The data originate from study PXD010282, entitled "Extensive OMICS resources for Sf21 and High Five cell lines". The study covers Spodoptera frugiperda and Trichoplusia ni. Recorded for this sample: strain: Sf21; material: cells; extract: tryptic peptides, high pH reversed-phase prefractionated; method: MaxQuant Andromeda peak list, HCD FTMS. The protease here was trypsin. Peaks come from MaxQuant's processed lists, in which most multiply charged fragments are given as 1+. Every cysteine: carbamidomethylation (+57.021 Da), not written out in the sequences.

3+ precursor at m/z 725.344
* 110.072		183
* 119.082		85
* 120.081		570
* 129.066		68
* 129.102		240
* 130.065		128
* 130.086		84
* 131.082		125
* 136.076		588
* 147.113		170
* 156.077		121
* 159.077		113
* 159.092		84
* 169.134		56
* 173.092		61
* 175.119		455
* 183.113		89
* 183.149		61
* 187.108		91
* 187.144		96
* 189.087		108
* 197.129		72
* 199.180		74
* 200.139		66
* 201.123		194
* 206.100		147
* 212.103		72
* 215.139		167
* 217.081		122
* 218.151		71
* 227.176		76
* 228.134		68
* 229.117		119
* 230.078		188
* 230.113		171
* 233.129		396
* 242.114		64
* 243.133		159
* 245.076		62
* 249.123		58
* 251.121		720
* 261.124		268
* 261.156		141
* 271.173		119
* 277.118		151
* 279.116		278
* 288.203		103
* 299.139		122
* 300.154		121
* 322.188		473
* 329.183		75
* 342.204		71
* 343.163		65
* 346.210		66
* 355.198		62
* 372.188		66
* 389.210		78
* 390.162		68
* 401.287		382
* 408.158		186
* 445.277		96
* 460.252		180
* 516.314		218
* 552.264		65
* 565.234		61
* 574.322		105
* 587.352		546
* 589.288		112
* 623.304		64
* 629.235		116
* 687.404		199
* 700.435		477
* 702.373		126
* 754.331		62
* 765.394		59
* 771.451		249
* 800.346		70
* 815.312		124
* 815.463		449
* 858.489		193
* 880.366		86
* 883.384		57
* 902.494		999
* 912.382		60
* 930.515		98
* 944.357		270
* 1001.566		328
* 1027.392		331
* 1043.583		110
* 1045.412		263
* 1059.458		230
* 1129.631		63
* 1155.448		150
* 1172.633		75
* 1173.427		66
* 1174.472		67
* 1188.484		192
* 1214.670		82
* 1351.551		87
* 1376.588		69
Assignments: {"175.12": "y1+", "288.20": "y2+", "401.29": "y3+", "516.31": "y4+", "587.35": "y5+", "700.44": "y6+", "815.46": "y7+", "902.49": "y8+", "1001.57": "y9+", "1129.63": "y10+", "217.08": "b2+", "629.24": "b5+", "815.31": "b6+", "408.16": "b6++", "944.36": "b7+", "1045.41": "b8+", "271.17": "y2-NH3+", "565.23": "b5-CH4SO+", "1027.39": "b8-H2O+", "1155.45": "b9-H2O+", "189.09": "a2+", "300.15": "internal-DIA", "329.18": "internal-TQV", "342.20": "internal-DII", "110.07": "imm H", "159.09": "imm W"}
Top hit: DTM(+15.99)QHWETQVSDIADIIR (0.99)
Elemental formula: C92H144N26O33S; Calculated mass: 2173.0110 Da; Backbone bonds with an ion: 14 of 17; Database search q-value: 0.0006; Observed mass: 2173.010 Da; Order not fixed by the main ion series: D1-T2, M3-H5